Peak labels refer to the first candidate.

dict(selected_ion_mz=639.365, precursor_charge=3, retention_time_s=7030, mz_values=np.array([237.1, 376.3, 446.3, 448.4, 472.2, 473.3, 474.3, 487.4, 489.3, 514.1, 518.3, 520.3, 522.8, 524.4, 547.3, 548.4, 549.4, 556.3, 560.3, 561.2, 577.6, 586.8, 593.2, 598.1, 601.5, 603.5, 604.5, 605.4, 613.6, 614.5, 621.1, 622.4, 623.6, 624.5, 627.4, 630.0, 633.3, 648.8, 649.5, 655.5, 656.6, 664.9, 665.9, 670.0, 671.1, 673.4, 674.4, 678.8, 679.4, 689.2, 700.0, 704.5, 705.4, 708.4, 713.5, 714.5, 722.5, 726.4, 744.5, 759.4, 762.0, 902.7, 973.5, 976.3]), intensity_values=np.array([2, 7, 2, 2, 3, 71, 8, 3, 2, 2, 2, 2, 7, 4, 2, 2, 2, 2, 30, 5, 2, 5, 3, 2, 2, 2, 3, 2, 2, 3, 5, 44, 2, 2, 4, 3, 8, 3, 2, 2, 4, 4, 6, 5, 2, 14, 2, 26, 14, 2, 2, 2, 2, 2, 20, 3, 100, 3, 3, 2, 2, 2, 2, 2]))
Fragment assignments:
| m/z | ion |
|---|---|
| 376.3 | y1 |
| 472.2 | y7^2+ |
| 473.3 | y2 |
| 474.3 | y2 M+1 |
| 487.4 | b8^2+ |
| 522.8 | b9^2+ |
| 560.3 | y3 |
| 561.2 | y3 M+1 |
| 586.8 | b10^2+ |
| 622.4 | b11^2+ |
| 673.4 | y4 |
| 674.4 | y4 M+1 |
| 678.8 | b12^2+ |
| 713.5 | b13-18^2+ or b6 |
| 722.5 | b13^2+ |
| 726.4 | y5-18 |
| 744.5 | y5 |
| 973.5 | b8 |
Proposed peptide: RQELDAFLAQALSPK(+229.16) (99%)
Mods: a TMT 6/10/11-plex tag on K15
Formula: C83[13C]4H143N22[15N]O25
Explained intensity: 73%
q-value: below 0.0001
Taxon: Homo sapiens

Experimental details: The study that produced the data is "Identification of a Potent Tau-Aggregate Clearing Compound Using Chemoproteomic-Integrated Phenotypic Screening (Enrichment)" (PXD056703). The sample is from Homo sapiens. The sample: strain: SH-SY5Y; material: cell lysate; extract: streptavidin enrichment of probe-labelled proteins. Cleavage enzyme: trypsin. Acquisition: CID on Orbitrap Fusion Lumos. Fragment m/z values are accurate only to about 0.5.